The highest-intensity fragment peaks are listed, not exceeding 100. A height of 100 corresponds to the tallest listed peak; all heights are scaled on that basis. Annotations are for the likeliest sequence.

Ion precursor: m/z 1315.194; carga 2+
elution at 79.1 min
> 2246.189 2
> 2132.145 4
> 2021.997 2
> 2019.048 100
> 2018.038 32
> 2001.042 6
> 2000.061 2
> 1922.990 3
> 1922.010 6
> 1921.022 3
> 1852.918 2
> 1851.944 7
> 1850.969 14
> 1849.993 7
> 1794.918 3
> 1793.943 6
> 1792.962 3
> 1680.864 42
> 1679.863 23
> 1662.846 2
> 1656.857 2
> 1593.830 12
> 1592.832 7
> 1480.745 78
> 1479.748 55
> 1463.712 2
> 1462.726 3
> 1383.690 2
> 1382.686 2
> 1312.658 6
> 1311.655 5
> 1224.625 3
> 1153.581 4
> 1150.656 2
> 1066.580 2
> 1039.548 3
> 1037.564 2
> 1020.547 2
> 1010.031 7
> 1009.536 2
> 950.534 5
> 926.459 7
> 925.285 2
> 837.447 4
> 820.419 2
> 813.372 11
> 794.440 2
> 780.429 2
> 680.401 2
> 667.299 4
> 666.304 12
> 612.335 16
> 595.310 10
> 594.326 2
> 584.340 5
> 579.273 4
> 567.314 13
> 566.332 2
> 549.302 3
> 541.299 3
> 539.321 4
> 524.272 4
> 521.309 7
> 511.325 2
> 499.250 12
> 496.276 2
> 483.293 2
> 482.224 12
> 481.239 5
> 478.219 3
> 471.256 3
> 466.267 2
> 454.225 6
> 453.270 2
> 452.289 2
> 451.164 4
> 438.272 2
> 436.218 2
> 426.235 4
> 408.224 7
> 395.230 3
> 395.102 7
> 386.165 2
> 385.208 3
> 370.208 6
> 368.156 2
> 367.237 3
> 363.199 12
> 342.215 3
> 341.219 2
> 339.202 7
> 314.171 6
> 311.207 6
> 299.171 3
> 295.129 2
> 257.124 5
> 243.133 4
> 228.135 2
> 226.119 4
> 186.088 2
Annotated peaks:
- 363.199: y3
- 478.219: y4
- 579.273: y5
- 666.304: y6
- 813.372: y7
- 926.459: y8
- 1039.548: y9
- 1153.581: y10
- 1224.625: y11
- 1311.655: y12
- 1382.686: y13
- 1479.748: y14
- 1592.832: y15
- 1679.863: y16
- 1792.962: y17
- 1849.993: y18
- 1921.022: y19
- 2018.038: y20
- 1009.536: y20^2
- 243.133: b2
- 314.171: b3
- 385.208: b4
- 499.250: b5
- 612.335: b6
- 780.429: b8
- 837.447: b9
- 950.534: b10
- 1037.564: b11
- 1150.656: b12
- 1462.726: y14-NH3
- 1662.846: y16-NH3
- 2000.061: y20-H2O
- 2001.042: y20-NH3
- 481.239: b5-H2O
- 482.224: b5-NH3
- 594.326: b6-H2O
- 595.310: b6-NH3
- 820.419: b9-NH3
- 1020.547: b11-NH3
- 471.256: a5
- 584.340: a6
- 226.119: internal PAG
- 257.124: internal AAN
- 299.171: internal ANL
- 339.202: internal LPAG
- 341.219: internal NLL
- 370.208: internal AANL
- 386.165: internal EAAN
- 426.235: internal PAGIS
- 539.321: internal PAGISL
- 1312.658: y12+i
- 1383.690: y13+i
- 1480.745: y14+i
- 1593.830: y15+i
- 1680.864: y16+i
Call: LEAANLPAGISLPASANLLFSTN[+0.9840]STR
P(correct): 98%
Could also be: none in contention
Mods: deamidation on N23
Formula: C115H189N31O39
Calculated monoisotopic mass: 2628.3759 Da
Share of listed intensity explained: 65%
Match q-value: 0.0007
Residues whose order the peaks leave open: L1-E2, S24-R26

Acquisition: Material from Cricetulus griseus was analysed. Sample conditions: strain: CHO cells; material: cells; extract: cell surface capture N-glycopeptides (biotin hydrazide, streptavidin, PNGaseF release). The protease here was trypsin. The data come from Q Exactive HF-X.